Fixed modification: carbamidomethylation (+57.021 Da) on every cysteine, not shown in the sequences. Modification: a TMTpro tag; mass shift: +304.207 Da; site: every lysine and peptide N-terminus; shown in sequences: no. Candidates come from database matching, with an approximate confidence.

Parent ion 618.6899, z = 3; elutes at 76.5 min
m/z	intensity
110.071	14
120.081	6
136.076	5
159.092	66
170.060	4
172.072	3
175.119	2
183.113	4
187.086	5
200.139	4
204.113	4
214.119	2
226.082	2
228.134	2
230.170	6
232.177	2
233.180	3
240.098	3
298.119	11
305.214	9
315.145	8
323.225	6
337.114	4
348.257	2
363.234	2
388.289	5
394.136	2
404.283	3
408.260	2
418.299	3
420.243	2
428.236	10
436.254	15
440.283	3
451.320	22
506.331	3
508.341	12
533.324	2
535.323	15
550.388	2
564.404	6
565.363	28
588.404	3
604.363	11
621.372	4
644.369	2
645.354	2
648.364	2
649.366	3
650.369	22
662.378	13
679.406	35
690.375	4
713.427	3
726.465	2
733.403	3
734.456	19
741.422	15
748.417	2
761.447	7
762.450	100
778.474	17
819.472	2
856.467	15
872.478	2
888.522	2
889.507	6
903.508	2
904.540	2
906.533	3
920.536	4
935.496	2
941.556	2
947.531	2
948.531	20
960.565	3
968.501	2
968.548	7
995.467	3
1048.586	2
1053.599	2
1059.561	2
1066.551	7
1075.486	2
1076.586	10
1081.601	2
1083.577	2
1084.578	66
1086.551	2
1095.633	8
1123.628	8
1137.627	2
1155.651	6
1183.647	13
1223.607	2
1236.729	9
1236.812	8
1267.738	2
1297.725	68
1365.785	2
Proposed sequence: MVNIWQVNGGK
Confidence in the match: 0.99
Modified residues: only the fixed ones; Precursor error: +0.0 ppm; Intensity explained: 49%; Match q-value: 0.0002; Protein's organism: Rattus norvegicus; Observed mass: 1853.048 Da; Residues whose order the peaks leave open: none
Fragment ions:
- 159.092: imm(W)
- 172.072: NG internal
- 200.139: NI-CO internal
- 214.119: VN internal
- 228.134: NI internal
- 305.214: whole tag
- 315.145: WQ internal
- 408.260: a1
- 436.254: b1
- 451.320: y1
- 508.341: y2
- 535.323: b2
- 565.363: y3
- 621.372: a3
- 649.366: b3
- 662.378: y4-NH3
- 679.406: y4
- 734.456: a4
- 761.447: y5-NH3
- 762.450: b4
- 778.474: y5
- 889.507: y6-NH3
- 906.533: y6
- 920.536: a5
- 948.531: b5
- 1048.586: a6
- 1059.561: b6-NH3
- 1076.586: b6

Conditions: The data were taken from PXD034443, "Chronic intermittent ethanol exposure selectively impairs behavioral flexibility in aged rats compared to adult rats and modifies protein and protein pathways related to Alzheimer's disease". The analysed material came from Rattus norvegicus. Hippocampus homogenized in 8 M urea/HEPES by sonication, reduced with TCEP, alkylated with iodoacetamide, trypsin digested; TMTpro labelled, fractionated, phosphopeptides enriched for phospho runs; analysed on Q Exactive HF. Conditions of this sample: material: hippocampus; time: young adult (8 weeks old at start); tmt mix: ethanol gavage and water gavage rats; fraction: 22. Peptides were generated by digestion with trypsin. Recorded on Q Exactive HF.